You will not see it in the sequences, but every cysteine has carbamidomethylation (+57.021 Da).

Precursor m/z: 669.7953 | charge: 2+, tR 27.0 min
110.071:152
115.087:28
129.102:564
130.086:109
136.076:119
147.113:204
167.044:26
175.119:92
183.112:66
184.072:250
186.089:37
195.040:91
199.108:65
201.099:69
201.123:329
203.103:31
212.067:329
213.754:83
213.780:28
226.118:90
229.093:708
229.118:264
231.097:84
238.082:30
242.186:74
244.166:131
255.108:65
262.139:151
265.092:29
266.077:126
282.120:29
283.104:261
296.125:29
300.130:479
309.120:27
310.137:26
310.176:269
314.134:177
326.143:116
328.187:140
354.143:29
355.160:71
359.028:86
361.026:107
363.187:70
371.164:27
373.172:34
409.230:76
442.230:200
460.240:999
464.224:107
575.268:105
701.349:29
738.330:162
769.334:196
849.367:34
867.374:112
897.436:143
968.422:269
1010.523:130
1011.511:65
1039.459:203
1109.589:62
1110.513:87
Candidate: NNAATEYDPTDK 99%
Mods: none
Formula: C55H83N15O24
Calculated mass: 1337.5735 Da
Error: +1.9 ppm
Intensity explained: 61%
From protein: Ribosomal protein L3 (DPMN_024036, A0A9D4LP06)
Protein positions: 301-312
Organism: Dreissena polymorpha
Stretches of unproven order: none
Marked peaks: y1-H2O (129.102) | y1-NH3 (130.086) | immonium Y (136.076) | y1 (147.113) | int(NA) (186.089) | int(PT) (199.108) | a2 (201.099) | int(TE-CO) (203.103) | b2-NH3 (212.067) | b2 (229.093) | int(TE) (231.097) | y2 (262.139) | b3-H2O (282.120) | b3-NH3 (283.104) | int(DPT-H2O) (296.125) | b3 (300.130) | int(DPT) (314.134) | b4-NH3 (354.143) | y3 (363.187) | b4 (371.164) | int(AATE) (373.172) | y4-H2O (442.230) | y4 (460.240) | y5 (575.268) | y6 (738.330) | y7-H2O (849.367) | y7 (867.374) | y8 (968.422) | y9 (1039.459)

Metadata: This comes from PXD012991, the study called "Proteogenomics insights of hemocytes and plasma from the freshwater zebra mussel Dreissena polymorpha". Taxon: Dreissena polymorpha. For digestion, trypsin was used. Data acquired on Q Exactive.